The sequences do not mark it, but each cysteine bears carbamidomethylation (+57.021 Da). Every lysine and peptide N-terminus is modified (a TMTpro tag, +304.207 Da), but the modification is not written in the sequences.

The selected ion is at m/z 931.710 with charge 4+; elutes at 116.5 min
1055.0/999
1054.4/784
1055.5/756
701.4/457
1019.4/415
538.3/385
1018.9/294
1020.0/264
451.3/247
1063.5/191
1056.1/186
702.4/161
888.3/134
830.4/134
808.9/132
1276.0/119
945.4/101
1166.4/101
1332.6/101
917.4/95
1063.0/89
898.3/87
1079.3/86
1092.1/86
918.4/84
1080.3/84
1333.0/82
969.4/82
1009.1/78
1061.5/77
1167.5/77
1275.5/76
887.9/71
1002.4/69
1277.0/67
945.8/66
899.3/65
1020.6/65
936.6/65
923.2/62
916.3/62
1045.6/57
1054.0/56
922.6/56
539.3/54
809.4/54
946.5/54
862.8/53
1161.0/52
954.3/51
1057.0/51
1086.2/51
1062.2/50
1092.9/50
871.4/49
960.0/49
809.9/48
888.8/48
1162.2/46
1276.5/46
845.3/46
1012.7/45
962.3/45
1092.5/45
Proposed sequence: FMQWGQIVDHDLDFAPDTELGSSEYSK
Certainty: 0.99
Monoisotopic mass: 3722.8060 Da
Explained intensity: 41%
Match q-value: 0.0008
Observed mass: 3722.811 Da
Peak labels: 451.3 = y1, 538.3 = y2, 701.4 = y3, 830.4 = y4, 917.4 = y5, 1061.5 = y7, 808.9 = y12++, 954.3 = b5, 887.9 = b12++, 945.4 = b13++, 1019.4 = b14++, 1055.0 = b15++, 1276.0 = b19++, 1332.6 = b20++, 539.3 = y2 M+1, 702.4 = y3 M+1

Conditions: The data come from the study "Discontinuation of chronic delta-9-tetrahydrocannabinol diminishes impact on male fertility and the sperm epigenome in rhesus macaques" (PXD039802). Material from Macaca mulatta was analysed. Sample details: run type: fraction series; material: seminal fluid; mixed conditions: pre-THC, moderate THC, heavy THC and post-discontinuation samples plus pooled reference. Protease: trypsin. Recorded on Orbitrap Fusion. Fragment tolerance: 0.5 m/z.